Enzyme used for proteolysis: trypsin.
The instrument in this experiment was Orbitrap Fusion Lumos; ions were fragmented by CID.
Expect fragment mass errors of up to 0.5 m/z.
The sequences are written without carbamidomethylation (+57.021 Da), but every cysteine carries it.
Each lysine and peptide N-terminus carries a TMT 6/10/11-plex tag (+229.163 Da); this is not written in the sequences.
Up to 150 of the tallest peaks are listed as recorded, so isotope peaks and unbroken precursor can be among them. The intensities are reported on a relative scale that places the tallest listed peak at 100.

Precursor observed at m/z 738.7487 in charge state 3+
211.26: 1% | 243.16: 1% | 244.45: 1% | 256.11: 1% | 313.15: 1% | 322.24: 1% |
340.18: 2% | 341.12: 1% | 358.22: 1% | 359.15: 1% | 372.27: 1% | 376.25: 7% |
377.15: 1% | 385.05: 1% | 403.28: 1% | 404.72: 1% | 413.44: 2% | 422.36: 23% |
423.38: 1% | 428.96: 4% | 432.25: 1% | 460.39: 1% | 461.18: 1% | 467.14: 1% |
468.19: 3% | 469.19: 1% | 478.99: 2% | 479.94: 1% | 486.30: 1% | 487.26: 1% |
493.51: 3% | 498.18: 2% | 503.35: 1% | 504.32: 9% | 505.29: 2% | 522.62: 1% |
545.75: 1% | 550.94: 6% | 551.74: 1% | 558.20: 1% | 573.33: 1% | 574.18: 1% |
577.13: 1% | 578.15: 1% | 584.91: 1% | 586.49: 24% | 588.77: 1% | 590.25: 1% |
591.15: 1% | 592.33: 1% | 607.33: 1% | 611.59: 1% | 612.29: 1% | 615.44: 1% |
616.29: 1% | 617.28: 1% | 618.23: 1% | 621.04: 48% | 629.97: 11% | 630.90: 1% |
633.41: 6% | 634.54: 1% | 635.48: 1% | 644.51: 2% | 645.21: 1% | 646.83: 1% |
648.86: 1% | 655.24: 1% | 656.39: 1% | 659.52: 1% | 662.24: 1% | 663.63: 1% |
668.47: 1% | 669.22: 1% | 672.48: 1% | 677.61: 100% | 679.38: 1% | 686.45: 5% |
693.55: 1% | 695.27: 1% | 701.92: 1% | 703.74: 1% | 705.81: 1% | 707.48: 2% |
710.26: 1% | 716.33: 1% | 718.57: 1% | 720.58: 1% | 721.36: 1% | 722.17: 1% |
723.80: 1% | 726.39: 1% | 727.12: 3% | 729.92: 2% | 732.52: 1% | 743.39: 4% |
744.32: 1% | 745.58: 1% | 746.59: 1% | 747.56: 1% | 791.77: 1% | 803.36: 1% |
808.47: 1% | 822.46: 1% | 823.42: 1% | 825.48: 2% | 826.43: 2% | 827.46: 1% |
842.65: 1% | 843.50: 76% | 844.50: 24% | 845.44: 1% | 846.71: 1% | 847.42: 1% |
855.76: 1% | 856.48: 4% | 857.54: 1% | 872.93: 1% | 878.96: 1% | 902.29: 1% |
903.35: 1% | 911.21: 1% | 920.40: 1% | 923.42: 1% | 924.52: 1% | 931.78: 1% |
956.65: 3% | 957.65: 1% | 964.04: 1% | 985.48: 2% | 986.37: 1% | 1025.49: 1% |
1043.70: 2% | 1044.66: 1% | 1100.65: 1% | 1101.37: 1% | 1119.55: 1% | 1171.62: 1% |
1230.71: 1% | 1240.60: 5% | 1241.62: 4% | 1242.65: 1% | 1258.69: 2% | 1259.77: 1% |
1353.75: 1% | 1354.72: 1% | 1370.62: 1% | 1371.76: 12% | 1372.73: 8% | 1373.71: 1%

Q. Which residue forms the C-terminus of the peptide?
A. K = lysine.

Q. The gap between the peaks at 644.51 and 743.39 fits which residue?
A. The step is 98.88; valine (V) has residue mass 99.07 and matches it.

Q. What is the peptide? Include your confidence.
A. QSQAVIEDASLPLEQK - 99%

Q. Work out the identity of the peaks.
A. 376.25 y(1), 377.15 y(1) isotope, 422.36 y(5)^2+, 478.99 y(6)^2+, 504.32 y(2), 505.29 y(2) isotope, 550.94 b(8)^2+, 586.49 b(9)^2+, 621.04 b(10)-H2O^2+, 629.97 b(10)^2+, 633.41 y(3), 634.54 y(3) isotope, 644.51 b(4), 677.61 b(11)-H2O^2+, 686.45 b(11)^2+, 743.39 b(5), 744.32 b(5) isotope, 825.48 y(5)-H2O, 843.50 y(5), 844.50 y(5) isotope, 856.48 b(6), 857.54 b(6) isotope, 956.65 y(6), 957.65 y(6) isotope, 1240.60 b(10)-H2O, 1371.76 b(11), 1372.73 b(11) isotope

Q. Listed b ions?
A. b4, b5, b6, b8, b9, b10 and b11.